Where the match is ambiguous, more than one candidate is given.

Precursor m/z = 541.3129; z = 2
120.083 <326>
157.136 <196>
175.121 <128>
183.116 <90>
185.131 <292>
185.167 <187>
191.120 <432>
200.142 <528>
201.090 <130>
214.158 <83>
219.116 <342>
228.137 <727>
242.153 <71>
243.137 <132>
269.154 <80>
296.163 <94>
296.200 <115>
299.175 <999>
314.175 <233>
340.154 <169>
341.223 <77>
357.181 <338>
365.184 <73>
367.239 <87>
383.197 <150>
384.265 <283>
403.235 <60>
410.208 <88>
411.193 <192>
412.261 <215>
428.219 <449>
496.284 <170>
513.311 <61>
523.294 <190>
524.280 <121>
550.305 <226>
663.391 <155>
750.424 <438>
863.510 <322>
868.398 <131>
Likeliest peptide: AFLSLFLDR
How sure: almost certain
Modified residues: none | Formula: C52H80N12O13 | Theoretical neutral mass: 1080.5968 Da | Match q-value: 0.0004 | Source protein: UPF0302 protein MX635_11350 (MX635_11350, A0AAW8RB44) | Protein's organism: Carnobacterium divergens
Labelled peaks:
120.083  immonium F
175.121  y1+
191.120  a2+
219.116  b2+
403.235  y3+
550.305  y4+
663.391  y5+
750.424  y6+
863.510  y7+

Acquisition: The sample: material: bacterial cells; medium: meat simulation medium; time: exponential growth phase. Cleavage enzyme: trypsin. MS/MS on Q Exactive HF-X, fragmentation by HCD.